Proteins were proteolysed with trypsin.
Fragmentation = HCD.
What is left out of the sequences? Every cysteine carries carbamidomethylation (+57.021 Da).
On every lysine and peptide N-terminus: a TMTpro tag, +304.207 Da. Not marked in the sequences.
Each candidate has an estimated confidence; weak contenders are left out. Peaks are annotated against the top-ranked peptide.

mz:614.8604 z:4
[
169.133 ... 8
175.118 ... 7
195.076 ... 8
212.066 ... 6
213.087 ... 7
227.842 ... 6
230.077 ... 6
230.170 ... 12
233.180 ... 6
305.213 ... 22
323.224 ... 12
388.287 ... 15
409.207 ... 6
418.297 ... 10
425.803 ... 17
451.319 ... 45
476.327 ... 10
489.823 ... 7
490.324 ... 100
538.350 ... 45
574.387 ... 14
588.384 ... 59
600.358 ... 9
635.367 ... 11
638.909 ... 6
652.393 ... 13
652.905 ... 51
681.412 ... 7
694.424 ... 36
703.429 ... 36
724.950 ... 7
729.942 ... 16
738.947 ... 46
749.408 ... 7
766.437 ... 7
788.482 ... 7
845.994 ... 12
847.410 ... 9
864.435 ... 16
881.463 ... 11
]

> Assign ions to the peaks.
* 230.077 = internal DN
* 305.213 = intact tag
* 418.297 = b1
* 425.803 = b2(2+)
* 451.319 = y1
* 490.324 = b3(2+)
* 538.350 = y2
* 588.384 = b5(2+)
* 635.367 = y3-17
* 652.393 = y3
* 652.905 = b6(2+)
* 694.424 = b7-18(2+)
* 703.429 = b7(2+)
* 729.942 = b8-18(2+)
* 738.947 = b8(2+)
* 749.408 = y4-17
* 766.437 = y4
* 788.482 = b9(2+)
* 845.994 = b10(2+)
* 864.435 = y5-17
* 881.463 = y5

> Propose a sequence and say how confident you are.
LKEPVETAVDNNSK [0.99]

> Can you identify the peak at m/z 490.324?
m/z 490.324 corresponds to b3(2+), i.e. the first 3 residues (LKE), charge 2+.

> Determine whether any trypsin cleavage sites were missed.
Missed after K2; count 1.

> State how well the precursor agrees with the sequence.
That is an error of +0.9 ppm, since the calculated m/z is 614.8599.